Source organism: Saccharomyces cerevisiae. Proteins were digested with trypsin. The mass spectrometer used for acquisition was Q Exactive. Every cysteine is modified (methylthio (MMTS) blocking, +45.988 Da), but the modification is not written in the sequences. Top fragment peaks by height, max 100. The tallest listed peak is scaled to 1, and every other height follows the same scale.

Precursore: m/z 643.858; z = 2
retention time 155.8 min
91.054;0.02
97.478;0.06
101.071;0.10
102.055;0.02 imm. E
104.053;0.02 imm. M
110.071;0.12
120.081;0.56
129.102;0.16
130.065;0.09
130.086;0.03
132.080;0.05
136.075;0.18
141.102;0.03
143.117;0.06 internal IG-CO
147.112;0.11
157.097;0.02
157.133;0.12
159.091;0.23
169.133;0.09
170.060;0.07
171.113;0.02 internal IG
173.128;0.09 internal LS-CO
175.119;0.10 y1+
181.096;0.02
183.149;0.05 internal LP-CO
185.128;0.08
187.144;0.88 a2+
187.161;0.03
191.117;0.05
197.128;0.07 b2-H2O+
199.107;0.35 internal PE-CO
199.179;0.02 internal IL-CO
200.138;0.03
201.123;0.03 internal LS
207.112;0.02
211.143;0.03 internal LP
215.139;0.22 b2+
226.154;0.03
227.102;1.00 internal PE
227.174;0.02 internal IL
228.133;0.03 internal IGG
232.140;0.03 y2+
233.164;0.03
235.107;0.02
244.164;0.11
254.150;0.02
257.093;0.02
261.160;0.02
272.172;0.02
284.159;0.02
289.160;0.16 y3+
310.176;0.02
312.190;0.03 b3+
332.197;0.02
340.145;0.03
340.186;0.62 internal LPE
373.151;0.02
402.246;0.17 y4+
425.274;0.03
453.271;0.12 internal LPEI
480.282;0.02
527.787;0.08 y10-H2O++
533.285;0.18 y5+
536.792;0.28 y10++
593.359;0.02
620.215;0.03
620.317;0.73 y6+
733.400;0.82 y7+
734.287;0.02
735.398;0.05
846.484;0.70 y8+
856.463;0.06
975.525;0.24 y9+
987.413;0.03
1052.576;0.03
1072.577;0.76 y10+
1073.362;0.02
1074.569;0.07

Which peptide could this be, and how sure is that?
TLPEILSMIGGR (confidence 99%)

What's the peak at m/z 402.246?
m/z 402.246 corresponds to y4+, i.e. the last 4 residues (IGGR), charge 1+.